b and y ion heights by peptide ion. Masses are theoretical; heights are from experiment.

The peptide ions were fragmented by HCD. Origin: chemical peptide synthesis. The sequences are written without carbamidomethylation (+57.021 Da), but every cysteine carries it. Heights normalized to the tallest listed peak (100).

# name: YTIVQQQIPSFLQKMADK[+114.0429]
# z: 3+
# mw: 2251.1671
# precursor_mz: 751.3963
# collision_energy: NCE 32
      mass        int        ion
--------------------------------
   261.156         29         y1
   265.118         28         b2
   376.183         17         y2
   378.202         11         b3
   447.220         11         y3
   474.253          3       y7++
   477.271         13         b4
   578.260          7         y4
   591.303          6       y9++
   605.329         13         b5
   639.829         39      y10++
   696.371          6      y11++
   706.355         28         y5
   733.388         12         b6
   834.414         20         y6
   861.446         23         b7
   903.485         21      b15++
   947.498         18         y7
   974.531          8         b8
  1094.566         12         y8
  1181.598         12         y9
  1278.651        100        y10
  1391.735          5        y11

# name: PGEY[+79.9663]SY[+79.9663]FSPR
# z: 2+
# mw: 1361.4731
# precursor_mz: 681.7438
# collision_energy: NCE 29
      mass        int        ion
--------------------------------
   155.081         32         b2
   175.119         21         y1
   272.172         68         y2
   284.124         19         b3
   359.204         20         y3
   506.272         19         y4
   527.154         32         b4
   633.217         28       y9++
   836.334         51         y6
  1004.284         17         b7
  1079.364         77         y7
  1265.428        100         y9

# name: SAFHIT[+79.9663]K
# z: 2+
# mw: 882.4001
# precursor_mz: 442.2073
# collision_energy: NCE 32
      mass        int        ion
--------------------------------
   147.113         28         y1
   159.076        100         b2
   306.145          3         b3
   443.204         58         b4
   556.288         21         b5
   578.270          5         y4
   725.338          4         y5

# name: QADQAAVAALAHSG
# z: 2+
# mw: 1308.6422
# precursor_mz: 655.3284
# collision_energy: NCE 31
      mass        int        ion
--------------------------------
   200.103         43         b2
   300.130         88         y3
   315.130         63         b3
   371.167         43         y4
   443.188         12         b4
   484.251         34         y5
   514.226         12         b5
   555.289         41         y6
   585.263         11         b6
   591.299          3      y13++
   626.326        100         y7
   684.331          6         b7
   725.394         71         y8
   796.431         83         y9
   826.405          4         b9
   867.468         52        y10
   995.527         11        y11
  1110.554         29        y12
  1181.591          8        y13

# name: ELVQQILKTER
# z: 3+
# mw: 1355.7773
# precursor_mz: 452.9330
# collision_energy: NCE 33
      mass        int        ion
--------------------------------
   175.119         27         y1
   243.134         11         b2
   267.156         11       y4++
   304.162         11         y2
   323.698         14       y5++
   380.240         16       y6++
   405.209         68         y3
   444.269         25       y7++
   508.298         48       y8++
   533.304         80         y4
   557.833         55       y9++
   614.375          5      y10++
   646.388        100         y5
   759.472         61         y6
   887.531         50         y7
  1015.589          5         y8

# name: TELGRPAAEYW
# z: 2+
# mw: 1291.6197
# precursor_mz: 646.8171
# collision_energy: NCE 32
      mass        int        ion
--------------------------------
   205.097         44         y1
   231.098         31         b2
   344.182          2         b3
   368.160         26         y2
   463.241          3       b9++
   557.304         13         b5
   725.394          5         b7
   736.330          2         y6
   796.431         15         b8
   892.431          2         y7
   925.474        100         b9
   949.453         20         y8
  1062.537         36         y9
  1088.537         33        b10

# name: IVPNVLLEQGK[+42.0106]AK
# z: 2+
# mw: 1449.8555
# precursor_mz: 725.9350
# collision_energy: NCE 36
      mass        int        ion
--------------------------------
   147.113          9         y1
   213.160         14         b2
   218.150         13         y2
   388.255         17         y3
   424.255         38         b4
   445.277         42         y4
   573.336         37         y5
   619.859         11      y11++
   702.378         71         y6
   815.462        100         y7
   928.546         95         y8
  1027.615         38         y9
  1141.658         26        y10
  1238.710         28        y11

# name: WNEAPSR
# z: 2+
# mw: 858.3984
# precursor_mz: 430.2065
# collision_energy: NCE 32
      mass        int        ion
--------------------------------
   175.119         21         y1
   262.151          7         y2
   301.130          9         b2
   359.204         92         y3
   430.241        100         y4
   559.283         85         y5
   673.326         95         y6

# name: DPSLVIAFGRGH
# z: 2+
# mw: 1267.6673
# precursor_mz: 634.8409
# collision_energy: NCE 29
      mass        int        ion
--------------------------------
   156.077          9         y1
   213.087         11         b2
   300.119         43         b3
   369.199          3         y3
   379.209          3       y7++
   413.203         40         b4
   426.221         25         y4
   428.743          3       y8++
   485.285          7       y9++
   512.271         61         b5
   528.801          6      y10++
   573.289         39         y5
   577.327         26      y11++
   625.356         15         b6
   644.326         78         y6
   696.393          8         b7
   757.410        100         y7
   843.461          2         b8
   856.479         59         y8
   969.563          9         y9
  1056.584         10        b10
  1113.605          2        b11

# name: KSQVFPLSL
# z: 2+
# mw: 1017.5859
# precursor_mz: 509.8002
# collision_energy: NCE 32
      mass        int        ion
--------------------------------
   132.102         43         y1
   216.134          2         b2
   219.134         86         y2
   295.668          9       b5++
   332.218          2         y3
   344.193         15         b3
   429.271         18         y4
   443.261         24         b4
   576.339          6         y5
   590.330        100         b5
   687.382          9         b6
   800.466         51         b7
   887.499         15         b8

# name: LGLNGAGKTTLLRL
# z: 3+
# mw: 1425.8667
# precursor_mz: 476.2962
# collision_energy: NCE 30
      mass        int        ion
--------------------------------
   132.102         17         y1
   171.113         14         b2
   284.197          7         b3
   288.203          7         y2
   401.287          7         y3
   514.371          8         y4
   515.324         28      y10++
   572.346         45      y11++
   615.419         13         y5
   628.888         23      y12++
   648.393          6      b13++
   657.399        100      y13++
   716.466         26         y6
   901.583         13         y8
  1029.641          5        y10

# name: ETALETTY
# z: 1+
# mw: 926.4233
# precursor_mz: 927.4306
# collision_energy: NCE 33
      mass        int        ion
--------------------------------
   182.081          9         y1
   231.098         26         b2
   283.129         27         y2
   302.135        100         b3
   415.219         40         b4
   513.219         12         y4
   544.261         15         b5

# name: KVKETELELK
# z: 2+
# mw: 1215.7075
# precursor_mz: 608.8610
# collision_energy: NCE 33
      mass        int        ion
--------------------------------
   147.113         49         y1
   228.171         17         b2
   260.197         55         y2
   356.266          6         b3
   389.239          9         y3
   414.745          4       b7++
   479.266          4       b8++
   485.308          4         b4
   495.279         30       y8++
   502.324         17         y4
   535.808          2       b9++
   544.814          9       y9++
   631.366          8         y5
   715.398          9         b6
   732.414         32         y6
   828.483         13         b7
   861.456         47         y7
   957.525         45         b8
   989.551        100         y8
  1070.609         19         b9
  1088.620         38         y9

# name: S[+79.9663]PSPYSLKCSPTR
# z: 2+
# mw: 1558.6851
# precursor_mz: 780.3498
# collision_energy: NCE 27
      mass        int        ion
--------------------------------
   175.119          2         y1
   265.058          7         b2
   352.090          5         b3
   373.219          3         y3
   460.251          3         y4
   474.750          2       y8++
   556.282          2       y9++
   604.808         73      y10++
   612.207          1         b5
   620.282         11         y5
   648.324         51      y11++
   696.851        100      y12++
   748.377         11         y6
   861.461          6         y7
   940.418          1         b8
   948.493         11         y8
  1111.556          4         y9
  1208.609         26        y10
  1295.641          2        y11